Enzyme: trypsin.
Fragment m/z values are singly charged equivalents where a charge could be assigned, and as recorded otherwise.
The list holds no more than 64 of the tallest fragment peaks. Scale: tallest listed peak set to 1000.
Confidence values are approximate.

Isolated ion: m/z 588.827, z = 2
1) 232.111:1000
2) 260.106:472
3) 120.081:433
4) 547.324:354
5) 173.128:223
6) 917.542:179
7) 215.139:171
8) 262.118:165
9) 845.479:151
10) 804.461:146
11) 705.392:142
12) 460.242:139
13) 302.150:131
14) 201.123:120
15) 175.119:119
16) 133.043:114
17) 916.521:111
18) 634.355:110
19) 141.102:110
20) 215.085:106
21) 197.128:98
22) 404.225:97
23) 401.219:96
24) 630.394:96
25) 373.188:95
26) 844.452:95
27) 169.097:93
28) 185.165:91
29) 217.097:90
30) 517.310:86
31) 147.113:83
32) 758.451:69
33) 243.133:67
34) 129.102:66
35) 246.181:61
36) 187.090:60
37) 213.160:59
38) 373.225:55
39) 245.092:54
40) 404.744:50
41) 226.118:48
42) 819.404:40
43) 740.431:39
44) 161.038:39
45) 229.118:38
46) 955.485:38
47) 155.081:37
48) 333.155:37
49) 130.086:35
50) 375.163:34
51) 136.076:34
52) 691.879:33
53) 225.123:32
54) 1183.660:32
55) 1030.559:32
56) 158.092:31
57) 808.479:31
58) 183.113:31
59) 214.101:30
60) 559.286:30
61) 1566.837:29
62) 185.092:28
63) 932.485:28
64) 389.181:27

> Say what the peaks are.
imm F 120.081, y1-H2O 129.102, y1-NH3 130.086, a1 133.043, y1 147.113, PG internal 155.081, SP internal 185.092, VI-CO internal 185.165, VI internal 213.160, a2 232.111, y2 246.181, b2 260.106, PGF internal 302.150, b3 373.188, SPGF internal 389.181, PGFV internal 401.219, y5 547.324, y6 634.355, y7 705.392, y8 804.461, y9 917.542

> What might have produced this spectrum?
C[Carbamidomethyl]VIVASPGFVK [0.99]

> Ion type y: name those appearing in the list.
y1, y2, y5, y6, y7, y8 and y9.